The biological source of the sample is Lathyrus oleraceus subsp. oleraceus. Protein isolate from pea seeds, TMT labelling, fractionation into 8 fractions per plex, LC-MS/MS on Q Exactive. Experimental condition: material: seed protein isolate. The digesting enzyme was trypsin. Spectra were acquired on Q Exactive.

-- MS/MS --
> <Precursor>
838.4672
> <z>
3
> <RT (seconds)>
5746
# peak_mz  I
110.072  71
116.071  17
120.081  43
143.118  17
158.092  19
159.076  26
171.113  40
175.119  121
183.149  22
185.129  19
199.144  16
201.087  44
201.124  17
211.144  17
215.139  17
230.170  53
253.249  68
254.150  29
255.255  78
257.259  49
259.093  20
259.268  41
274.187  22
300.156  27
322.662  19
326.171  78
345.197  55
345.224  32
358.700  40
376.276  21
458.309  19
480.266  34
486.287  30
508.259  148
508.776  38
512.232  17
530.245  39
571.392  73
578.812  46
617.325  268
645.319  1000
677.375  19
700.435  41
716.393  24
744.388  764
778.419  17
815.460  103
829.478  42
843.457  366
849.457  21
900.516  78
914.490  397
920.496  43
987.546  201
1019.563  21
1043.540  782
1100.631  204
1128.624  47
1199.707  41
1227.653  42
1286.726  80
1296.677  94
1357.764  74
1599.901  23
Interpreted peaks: 175.119 (y1), 274.187 (y2), 345.224 (y3), 458.309 (y4), 571.392 (y5), 700.435 (y6), 829.478 (y7), 900.516 (y8), 987.546 (y9), 1100.631 (y10), 1199.707 (y11), 1286.726 (y12), 1357.764 (y13), 1599.901 (y15), 345.197 (b1), 508.259 (b2), 645.319 (b3), 744.388 (b4), 843.457 (b5), 914.490 (b6), 1043.540 (b7), 578.812 (b8^2), 1227.653 (b9), 158.092 (y1-NH3), 1296.677 (b10-H2O), 480.266 (a2), 617.325 (a3), 716.393 (a4), 815.460 (a5), 143.118 (VA-CO internal), 159.076 (AS internal), 171.113 (VA internal), 185.129 (IA internal), 199.144 (VV internal), 201.087 (AE internal), 201.124 (LS internal), 259.093 (EE internal), 300.156 (VAE internal), 110.072 (imm. H), 230.170 (cleaved tag)
Match: (+229.16)-DYHVVAEIASVLSAEELLAVR (firm)
PTMs: a TMT 6/10/11-plex tag on the N-terminus
Chemical formula: C110[13C]4H186N27[15N]O35
Calculated mass: 2512.3740 Da
Mass error: +2.3 ppm
From protein: Annexin (KIW84_056064, A0A9D4WX61)
Organism: Pisum sativum